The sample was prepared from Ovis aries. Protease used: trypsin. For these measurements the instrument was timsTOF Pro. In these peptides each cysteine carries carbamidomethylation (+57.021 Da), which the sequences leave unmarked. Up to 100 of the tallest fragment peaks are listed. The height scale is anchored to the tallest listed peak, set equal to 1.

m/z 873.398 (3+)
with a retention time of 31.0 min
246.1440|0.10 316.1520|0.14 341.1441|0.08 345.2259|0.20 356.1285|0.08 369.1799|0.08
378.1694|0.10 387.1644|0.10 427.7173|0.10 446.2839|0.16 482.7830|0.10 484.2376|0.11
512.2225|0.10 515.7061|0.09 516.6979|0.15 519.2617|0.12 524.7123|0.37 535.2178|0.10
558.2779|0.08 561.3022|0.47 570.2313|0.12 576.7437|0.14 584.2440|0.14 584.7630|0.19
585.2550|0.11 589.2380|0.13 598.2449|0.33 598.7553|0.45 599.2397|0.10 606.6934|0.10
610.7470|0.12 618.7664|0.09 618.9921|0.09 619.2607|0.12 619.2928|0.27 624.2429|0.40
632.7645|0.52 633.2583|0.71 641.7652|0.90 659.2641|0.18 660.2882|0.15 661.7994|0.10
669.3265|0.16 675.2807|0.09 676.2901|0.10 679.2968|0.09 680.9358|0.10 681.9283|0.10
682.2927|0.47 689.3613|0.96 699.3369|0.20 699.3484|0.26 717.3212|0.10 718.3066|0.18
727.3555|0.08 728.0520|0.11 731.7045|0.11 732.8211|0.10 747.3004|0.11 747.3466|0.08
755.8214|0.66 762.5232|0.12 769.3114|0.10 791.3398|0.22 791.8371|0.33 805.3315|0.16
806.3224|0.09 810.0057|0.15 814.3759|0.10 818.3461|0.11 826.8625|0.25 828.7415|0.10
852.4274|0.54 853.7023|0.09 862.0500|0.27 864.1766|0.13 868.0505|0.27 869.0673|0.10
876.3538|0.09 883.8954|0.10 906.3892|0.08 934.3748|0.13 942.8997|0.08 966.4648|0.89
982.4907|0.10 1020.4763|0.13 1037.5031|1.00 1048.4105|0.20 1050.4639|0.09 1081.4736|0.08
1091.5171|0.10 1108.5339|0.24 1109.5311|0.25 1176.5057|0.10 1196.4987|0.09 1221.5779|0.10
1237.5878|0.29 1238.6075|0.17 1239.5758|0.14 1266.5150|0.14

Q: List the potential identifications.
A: QMREMEENFSVEAANYQDTIGR (confident, 99%)

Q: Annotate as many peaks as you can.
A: {"316.1520": "internal SVE", "345.2259": "y(3)", "515.7061": "b(8)-18(2+)", "519.2617": "y(9)(2+)", "524.7123": "b(8)(2+)", "561.3022": "y(5)", "589.2380": "b(9)-18(2+)", "598.2449": "b(9)(2+)", "619.2928": "y(11)(2+)", "632.7645": "b(10)-18(2+)", "633.2583": "b(10)-17(2+)", "641.7652": "b(10)(2+)", "659.2641": "b(5)-17", "676.2901": "b(5)", "682.2927": "b(11)-18(2+)", "689.3613": "y(6)", "747.3004": "b(12)-17(2+)", "755.8214": "b(12)(2+)", "791.3398": "b(13)(2+)", "791.8371": "b(13)(2+) isotope", "805.3315": "b(6)", "818.3461": "b(14)-17(2+)", "826.8625": "b(14)(2+)", "852.4274": "y(7)", "906.3892": "a(7)", "934.3748": "b(7)", "966.4648": "y(8)", "1020.4763": "y(9)-17", "1037.5031": "y(9)", "1048.4105": "b(8)", "1091.5171": "y(10)-17", "1108.5339": "y(10)", "1109.5311": "y(10) isotope", "1237.5878": "y(11)"}

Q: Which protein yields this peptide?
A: Vimentin (JEQ12_004197, A0A6P3EK74), residues 343 to 364; number of other genes with the same peptide: 1.